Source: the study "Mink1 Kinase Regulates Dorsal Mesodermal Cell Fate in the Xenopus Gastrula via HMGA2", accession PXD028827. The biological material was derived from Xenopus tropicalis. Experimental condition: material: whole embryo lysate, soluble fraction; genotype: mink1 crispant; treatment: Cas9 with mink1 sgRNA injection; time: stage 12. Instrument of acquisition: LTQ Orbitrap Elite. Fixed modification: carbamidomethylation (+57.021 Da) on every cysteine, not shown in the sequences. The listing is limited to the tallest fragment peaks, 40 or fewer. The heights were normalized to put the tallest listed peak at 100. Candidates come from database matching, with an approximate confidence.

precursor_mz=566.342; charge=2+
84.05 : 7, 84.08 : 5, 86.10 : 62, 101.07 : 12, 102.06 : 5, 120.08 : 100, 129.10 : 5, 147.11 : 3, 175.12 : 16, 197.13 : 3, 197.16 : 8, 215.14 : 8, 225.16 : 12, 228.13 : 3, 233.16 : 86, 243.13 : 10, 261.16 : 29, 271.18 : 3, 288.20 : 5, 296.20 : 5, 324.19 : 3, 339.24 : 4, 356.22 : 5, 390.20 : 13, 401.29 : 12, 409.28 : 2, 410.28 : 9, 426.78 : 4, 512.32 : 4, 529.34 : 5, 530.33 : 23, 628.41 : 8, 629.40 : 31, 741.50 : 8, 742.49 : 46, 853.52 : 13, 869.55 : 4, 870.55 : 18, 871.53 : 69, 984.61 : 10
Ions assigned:
175.12 y1 +R
288.20 y2 +L
401.29 y3 +L
530.33 y4 +Q[Deamidated]
629.40 y5 +V
742.49 y6 +L
871.53 y7 +Q[Deamidated]
984.61 y8 +L
261.16 b2 +FL
390.20 b3 +Q[Deamidated]
271.18 y2-NH3
512.32 y4-H2O
233.16 a2
215.14 internal-LQ[Deamidated]-CO
243.13 internal-LQ[Deamidated]
356.22 internal-LQ[Deamidated]L
86.10 imm(L/I)
120.08 imm(F)
Proposed sequence: FLQ[Deamidated]LVQ[Deamidated]LLR [0.99]
PTMs: deamidation on Q3 and deamidation on Q6
Monoisotopic mass: 1130.6699 Da
Matched intensity: 79%
Cleavages seen: 8 of 8
Stretches of unproven order: none